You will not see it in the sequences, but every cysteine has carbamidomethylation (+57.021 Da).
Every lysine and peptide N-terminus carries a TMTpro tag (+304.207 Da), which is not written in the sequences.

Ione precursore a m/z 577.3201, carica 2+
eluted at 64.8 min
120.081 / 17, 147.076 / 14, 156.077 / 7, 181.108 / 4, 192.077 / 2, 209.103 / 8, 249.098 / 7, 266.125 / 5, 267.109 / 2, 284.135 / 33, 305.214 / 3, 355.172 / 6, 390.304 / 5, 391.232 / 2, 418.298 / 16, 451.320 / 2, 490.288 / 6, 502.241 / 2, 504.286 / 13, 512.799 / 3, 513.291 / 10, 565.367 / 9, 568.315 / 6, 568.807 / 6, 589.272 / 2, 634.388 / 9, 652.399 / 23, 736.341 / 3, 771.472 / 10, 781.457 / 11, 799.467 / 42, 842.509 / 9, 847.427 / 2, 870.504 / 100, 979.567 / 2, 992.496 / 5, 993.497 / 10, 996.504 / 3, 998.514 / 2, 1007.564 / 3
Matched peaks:
120.081	imm F
147.076	y1
181.108	internal AH-CO
209.103	internal AH
266.125	y2-H2O
267.109	y2-NH3
284.135	y2
305.214	intact tag
355.172	y3
390.304	a1
418.298	b1
502.241	y4
504.286	b6^2+
565.367	b2
568.315	p-H2O^2+
568.807	p-NH3^2+
589.272	y5
634.388	b3-H2O
652.399	b3
736.341	y6
771.472	a4
781.457	b4-H2O
799.467	b4
842.509	a5
870.504	b5
979.567	a6
1007.564	b6
Proposed sequence: IFSFAHQ
Probability: 0.99
Competing matches: -
Molecular formula: C49[13C]7H81N11[15N]2O13; Calculated mass: 1152.6252 Da; Intensity explained: 86%; Bonds covered: 6 of 6; Protein match: Vacuolar protein sorting-associated protein 35 (Vps35, Q9EQH3); Protein positions: 560-566; Specificity: one end was not made by the enzyme; Order not fixed by the main ion series: none

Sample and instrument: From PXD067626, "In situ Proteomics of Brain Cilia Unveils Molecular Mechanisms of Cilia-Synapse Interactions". The sample was prepared from Mus musculus. Experimental condition: extract: streptavidin-enriched biotinylated proteins; fraction: fraction 10. Peptides were produced with trypsin as the protease. Fragmentation method: HCD.